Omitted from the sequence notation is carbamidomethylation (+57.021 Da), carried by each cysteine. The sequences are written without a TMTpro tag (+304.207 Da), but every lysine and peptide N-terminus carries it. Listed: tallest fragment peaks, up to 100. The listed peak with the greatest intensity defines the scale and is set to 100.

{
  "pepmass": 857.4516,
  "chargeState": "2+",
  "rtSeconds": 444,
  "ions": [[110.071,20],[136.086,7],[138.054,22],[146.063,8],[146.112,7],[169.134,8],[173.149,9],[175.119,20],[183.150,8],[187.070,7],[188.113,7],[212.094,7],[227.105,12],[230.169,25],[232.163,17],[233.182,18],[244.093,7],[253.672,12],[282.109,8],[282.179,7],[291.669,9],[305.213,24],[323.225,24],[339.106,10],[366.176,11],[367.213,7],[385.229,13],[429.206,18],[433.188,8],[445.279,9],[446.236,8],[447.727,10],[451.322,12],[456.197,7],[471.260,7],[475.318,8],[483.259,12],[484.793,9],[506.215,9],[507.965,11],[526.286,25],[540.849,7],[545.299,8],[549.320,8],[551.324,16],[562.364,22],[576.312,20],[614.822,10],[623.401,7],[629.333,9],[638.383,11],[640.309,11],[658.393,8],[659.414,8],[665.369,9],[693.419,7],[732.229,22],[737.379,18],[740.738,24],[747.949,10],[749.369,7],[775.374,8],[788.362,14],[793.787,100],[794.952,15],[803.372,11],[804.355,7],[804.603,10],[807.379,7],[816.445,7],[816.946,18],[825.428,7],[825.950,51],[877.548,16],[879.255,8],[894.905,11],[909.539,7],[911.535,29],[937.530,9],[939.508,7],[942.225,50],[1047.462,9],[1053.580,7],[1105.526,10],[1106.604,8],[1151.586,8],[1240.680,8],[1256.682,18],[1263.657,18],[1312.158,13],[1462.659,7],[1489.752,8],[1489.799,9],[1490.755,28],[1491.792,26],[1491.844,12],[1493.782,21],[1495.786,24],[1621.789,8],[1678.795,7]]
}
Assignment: M(+15.99)GMYPGVLVPSSR
Conf.: low, 45%
Other contenders: MGM(+15.99)YPGVLVPSSR, low, 45%
These differ only in where the modification sits.
Protein match: Arylsulfatase A (ARSA, P15289)
Protein positions: 85-97
Protein's organism: Homo sapiens
Identified fragments under the best match:
| m/z | ion |
|---|---|
| 175.119 | y1 |
| 305.213 | cleaved tag |
| 429.206 | y4-17 |
| 446.236 | y4 |
| 545.299 | y5 |
| 576.312 | b3-64 |
| 640.309 | b3 |
| 658.393 | y6 |
| 803.372 | b4 |
| 911.535 | y9 |
| 1151.586 | b8-18 |

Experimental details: This sample is of Homo sapiens origin. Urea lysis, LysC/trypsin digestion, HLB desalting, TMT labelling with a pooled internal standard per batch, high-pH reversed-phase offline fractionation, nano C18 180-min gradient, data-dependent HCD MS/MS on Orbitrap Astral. Sample details: run type: fraction series; material: spinal cord tissue; extract: high-pH reversed-phase peptide fraction; fraction: 24. Protein digestion was performed with trypsin. Spectra from Orbitrap Astral, fragmentation method HCD.